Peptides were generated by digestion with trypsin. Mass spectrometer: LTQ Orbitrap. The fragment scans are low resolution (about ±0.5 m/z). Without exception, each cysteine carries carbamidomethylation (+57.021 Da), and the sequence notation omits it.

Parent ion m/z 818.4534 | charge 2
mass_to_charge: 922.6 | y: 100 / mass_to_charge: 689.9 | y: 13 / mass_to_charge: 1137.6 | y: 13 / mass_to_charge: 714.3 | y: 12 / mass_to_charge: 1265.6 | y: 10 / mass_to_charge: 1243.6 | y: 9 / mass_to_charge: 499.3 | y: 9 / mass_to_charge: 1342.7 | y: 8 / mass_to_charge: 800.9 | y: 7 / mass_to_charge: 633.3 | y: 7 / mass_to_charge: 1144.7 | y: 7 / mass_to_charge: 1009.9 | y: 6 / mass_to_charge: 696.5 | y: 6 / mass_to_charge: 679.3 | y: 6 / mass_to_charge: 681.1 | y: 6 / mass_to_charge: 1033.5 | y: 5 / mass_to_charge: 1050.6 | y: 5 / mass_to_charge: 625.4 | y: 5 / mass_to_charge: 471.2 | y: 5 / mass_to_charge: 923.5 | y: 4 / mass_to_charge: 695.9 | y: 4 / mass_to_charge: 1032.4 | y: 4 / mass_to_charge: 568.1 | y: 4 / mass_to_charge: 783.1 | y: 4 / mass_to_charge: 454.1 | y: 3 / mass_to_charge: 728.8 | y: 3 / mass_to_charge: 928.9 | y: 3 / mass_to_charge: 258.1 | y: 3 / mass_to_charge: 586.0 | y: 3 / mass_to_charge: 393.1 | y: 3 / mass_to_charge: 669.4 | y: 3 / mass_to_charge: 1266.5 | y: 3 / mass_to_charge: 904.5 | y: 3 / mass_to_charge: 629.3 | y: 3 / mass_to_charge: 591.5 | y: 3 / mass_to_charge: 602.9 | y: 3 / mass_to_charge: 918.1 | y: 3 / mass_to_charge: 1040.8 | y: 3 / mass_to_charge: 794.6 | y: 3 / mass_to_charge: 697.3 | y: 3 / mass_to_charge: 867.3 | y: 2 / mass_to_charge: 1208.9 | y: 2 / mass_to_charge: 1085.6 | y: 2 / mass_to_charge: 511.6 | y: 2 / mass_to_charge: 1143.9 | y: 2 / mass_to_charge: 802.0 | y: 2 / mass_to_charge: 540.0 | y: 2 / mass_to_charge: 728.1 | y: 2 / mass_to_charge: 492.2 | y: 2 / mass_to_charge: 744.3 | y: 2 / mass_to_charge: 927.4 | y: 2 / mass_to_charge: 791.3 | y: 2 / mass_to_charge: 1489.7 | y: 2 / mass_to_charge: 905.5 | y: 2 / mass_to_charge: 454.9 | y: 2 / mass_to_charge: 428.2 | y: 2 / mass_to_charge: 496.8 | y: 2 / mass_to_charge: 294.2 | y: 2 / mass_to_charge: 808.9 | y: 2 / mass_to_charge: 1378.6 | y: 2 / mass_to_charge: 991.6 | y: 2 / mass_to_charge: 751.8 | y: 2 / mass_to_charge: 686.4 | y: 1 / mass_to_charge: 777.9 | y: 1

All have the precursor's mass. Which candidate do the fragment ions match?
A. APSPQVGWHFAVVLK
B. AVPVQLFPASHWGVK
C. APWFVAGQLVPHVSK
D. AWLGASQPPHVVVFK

D, sequence AWLGASQPPHVVVFK. Compare the matched b and y ions: 2 for A, 5 for B, 4 for C and 23 for D.

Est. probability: 0.99
Fragment assignments:
m/z 393.1: y3
m/z 492.2: y4
m/z 591.5: y5
m/z 922.6: y8
m/z 1050.6: y9
m/z 1137.6: y10
m/z 1265.6: y12
m/z 633.3: y12²⁺
m/z 689.9: y13²⁺
m/z 783.1: y14²⁺
m/z 258.1: b2
m/z 428.2: b4
m/z 499.3: b5
m/z 714.3: b7
m/z 1144.7: b11
m/z 1243.6: b12
m/z 1342.7: b13
m/z 1489.7: b14
m/z 904.5: y8-H2O
m/z 1033.5: y9-NH3
m/z 697.3: b7-NH3
m/z 471.2: a5
m/z 923.5: y8 13C
m/z 1266.5: y12 13C